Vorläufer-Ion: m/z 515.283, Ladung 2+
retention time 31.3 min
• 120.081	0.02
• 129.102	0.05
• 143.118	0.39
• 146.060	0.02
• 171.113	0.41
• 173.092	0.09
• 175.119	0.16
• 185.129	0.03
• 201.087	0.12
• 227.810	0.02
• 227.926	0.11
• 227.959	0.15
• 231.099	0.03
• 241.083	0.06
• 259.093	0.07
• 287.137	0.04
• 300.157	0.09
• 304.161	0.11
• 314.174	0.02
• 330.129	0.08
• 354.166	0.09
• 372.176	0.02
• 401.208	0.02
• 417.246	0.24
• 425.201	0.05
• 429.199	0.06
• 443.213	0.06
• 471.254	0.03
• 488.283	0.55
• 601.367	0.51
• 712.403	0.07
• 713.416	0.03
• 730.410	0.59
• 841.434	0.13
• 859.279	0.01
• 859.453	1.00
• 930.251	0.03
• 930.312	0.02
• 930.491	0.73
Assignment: VAEELALER (prob. 99%)
Modified residues: none
Elemental formula: C44H76N12O16
Cleavages seen: 8 of 8
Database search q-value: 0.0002
Precursor neutral mass: 1028.551 Da
Order not fixed by the main ion series: none
Assigned peaks: a2 143.118 | b2 171.113 | internal AE-28 173.092 | y1 175.119 | internal LA 185.129 | internal AE 201.087 | internal EE-28 231.099 | internal EE-18 241.083 | internal EE 259.093 | y2-17 287.137 | b3 300.157 | y2 304.161 | internal ELA 314.174 | internal AEE 330.129 | internal EEL-18 354.166 | internal EEL 372.176 | y3 417.246 | b4 429.199 | internal AEEL 443.213 | y4-17 471.254 | y4 488.283 | y5 601.367 | y6-18 712.403 | y6 730.410 | y7 859.453 | y8 930.491

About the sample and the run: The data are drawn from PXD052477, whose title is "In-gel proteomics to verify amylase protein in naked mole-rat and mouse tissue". Species listed for the study: Mus musculus and Heterocephalus glaber. Sample details: extract: in-gel tryptic digest. Peptides were generated by digestion with trypsin. Which instrument and fragmentation? Orbitrap Exploris 480 and HCD.